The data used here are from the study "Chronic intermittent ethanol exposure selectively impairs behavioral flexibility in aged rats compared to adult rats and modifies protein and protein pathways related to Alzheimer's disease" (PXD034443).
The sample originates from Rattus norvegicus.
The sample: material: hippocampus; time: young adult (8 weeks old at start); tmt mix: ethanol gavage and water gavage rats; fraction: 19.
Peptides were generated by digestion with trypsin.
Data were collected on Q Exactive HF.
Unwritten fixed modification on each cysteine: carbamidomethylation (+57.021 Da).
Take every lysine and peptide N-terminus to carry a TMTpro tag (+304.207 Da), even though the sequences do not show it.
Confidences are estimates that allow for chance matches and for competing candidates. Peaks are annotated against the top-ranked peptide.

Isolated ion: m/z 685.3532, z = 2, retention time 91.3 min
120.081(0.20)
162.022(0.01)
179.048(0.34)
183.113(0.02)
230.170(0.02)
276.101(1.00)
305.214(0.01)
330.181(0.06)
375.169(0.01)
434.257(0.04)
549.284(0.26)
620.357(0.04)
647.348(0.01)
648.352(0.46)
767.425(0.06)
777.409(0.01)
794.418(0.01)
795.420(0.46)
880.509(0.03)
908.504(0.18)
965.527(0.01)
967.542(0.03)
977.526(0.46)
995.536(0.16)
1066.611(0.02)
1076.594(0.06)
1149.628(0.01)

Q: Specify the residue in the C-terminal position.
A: Cysteine, written C.

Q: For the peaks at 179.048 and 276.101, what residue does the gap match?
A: Between the peaks lies a gap of 97.053, matching proline (P), for which the residue mass is 97.053.

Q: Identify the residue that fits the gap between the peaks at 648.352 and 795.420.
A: For a gap of 147.068, the match is phenylalanine (F), with residue mass 147.068.

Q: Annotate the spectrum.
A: [(179.048, "y1"), (276.101, "y2"), (375.169, "y3"), (434.257, "b1"), (549.284, "b2"), (648.352, "b3"), (795.420, "b4"), (908.504, "b5"), (995.536, "b6"), (777.409, "b4-H2O"), (977.526, "b6-H2O"), (1076.594, "b7-H2O"), (620.357, "a3"), (767.425, "a4"), (880.509, "a5"), (967.542, "a6"), (120.081, "F immonium"), (305.214, "tag ion")]

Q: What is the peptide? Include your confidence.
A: EDVFLSVPC (99%)

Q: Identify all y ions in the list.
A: y1, y2 and y3.